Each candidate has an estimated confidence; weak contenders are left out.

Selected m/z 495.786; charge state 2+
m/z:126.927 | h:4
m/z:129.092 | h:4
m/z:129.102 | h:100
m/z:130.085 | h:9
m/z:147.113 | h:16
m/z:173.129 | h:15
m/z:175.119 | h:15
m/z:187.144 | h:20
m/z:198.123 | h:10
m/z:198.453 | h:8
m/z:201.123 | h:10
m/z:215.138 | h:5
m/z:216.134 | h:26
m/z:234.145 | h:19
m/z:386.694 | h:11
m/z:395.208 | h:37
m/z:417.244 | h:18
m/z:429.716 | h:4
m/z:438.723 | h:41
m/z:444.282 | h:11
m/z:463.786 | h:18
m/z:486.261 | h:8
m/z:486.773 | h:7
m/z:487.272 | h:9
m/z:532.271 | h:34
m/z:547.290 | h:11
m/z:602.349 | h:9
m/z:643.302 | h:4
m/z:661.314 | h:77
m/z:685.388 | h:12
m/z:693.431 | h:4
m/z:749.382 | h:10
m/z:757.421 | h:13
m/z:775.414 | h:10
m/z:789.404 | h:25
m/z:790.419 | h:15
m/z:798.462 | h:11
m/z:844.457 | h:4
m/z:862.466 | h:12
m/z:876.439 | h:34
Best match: KLM(ox)SAPLSK
Posterior probability: 0.98
Mods: oxidation on M3
Share of listed intensity explained: 40%
Backbone bonds with an ion: 6 of 8
Residues the ladder does not order: S4-A5, P6-L7
Fragment ions:
129.102 y1-H2O
216.134 y2-H2O
234.145 y2
463.786 precursor-CH4SO 2+
147.113 y1
757.421 b7
862.466 y8
685.388 y7-CH4SO
547.290 b5
444.282 y4
749.382 y7
602.349 y6
487.272 precursor-NH3 2+
130.085 y1-NH3
693.431 b7-CH4SO
844.457 b8

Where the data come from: Proteolysis was carried out with trypsin. Fragmentation type: HCD.